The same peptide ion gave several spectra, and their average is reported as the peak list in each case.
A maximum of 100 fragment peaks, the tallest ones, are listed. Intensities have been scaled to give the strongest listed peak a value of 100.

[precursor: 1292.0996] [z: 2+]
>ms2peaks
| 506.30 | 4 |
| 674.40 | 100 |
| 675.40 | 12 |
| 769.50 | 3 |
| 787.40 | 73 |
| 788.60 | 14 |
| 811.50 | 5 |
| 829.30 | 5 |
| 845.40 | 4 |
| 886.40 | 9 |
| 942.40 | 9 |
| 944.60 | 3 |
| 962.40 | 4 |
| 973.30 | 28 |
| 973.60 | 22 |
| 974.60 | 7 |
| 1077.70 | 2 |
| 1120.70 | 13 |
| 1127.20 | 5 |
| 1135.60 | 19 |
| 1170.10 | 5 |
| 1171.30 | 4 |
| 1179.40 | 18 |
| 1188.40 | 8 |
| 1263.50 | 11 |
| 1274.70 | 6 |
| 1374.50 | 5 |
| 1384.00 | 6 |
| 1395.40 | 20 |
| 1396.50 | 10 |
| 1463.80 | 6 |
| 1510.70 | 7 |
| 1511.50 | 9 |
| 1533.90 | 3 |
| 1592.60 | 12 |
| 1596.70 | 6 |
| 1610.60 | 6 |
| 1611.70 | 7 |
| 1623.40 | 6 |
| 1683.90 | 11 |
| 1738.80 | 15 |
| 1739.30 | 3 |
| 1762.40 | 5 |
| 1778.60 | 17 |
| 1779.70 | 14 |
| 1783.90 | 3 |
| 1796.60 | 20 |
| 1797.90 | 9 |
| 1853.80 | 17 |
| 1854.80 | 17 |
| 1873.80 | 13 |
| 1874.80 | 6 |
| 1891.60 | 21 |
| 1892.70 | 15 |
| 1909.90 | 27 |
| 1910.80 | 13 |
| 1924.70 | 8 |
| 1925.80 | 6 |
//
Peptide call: LLSPTFADDLDDC(+57.02)FSVLPASEDR (99%)
Mods: carbamidomethylation on C13
Formula: C112H171N27O41S
Theoretical neutral mass: 2582.1846 Da
Matched intensity: 71%
Protein: ATP-dependent RNA helicase dbp8 (dbp8, Q9HGM5)
Protein positions: 165-187
Species: Schizosaccharomyces pombe
Stretches of unproven order: P4-F6, D9-L10, D12-C13, P18-A19, S20-R23
Marked peaks: 506.30 (y4), 674.40 (y6 +PA), 787.40 (y7 +L), 886.40 (y8 +V), 973.30 (y9 +S), 1120.70 (y10 +F), 1395.40 (y12 +DC(+57.02)), 1510.70 (y13 +D), 1738.80 (y15 +DL), 1853.80 (y16 +D), 1924.70 (y17 +A), 1135.60 (y20++ +PTF), 1179.40 (y21++ +S), 845.40 (b8), 1188.40 (b11 +DLD), 1463.80 (b13 +DC(+57.02)), 1610.60 (b14 +F), 1796.60 (b16 +SV), 1909.90 (b17 +L), 769.50 (y7-H2O), 1263.50 (y11-NH3), 1170.10 (y21-H2O++), 942.40 (b9-H2O), 1592.60 (b14-H2O), 675.40 (y6 13C), 788.60 (y7 13C), 1396.50 (y12 13C), 1611.70 (b14 13C), 1854.80 (y16 13C), 1910.80 (b17 13C), 1925.80 (y17 13C)

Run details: The analysed material came from Schizosaccharomyces pombe. Fragmentation mode: CID. The fragment scans are low resolution (about ±0.5 m/z).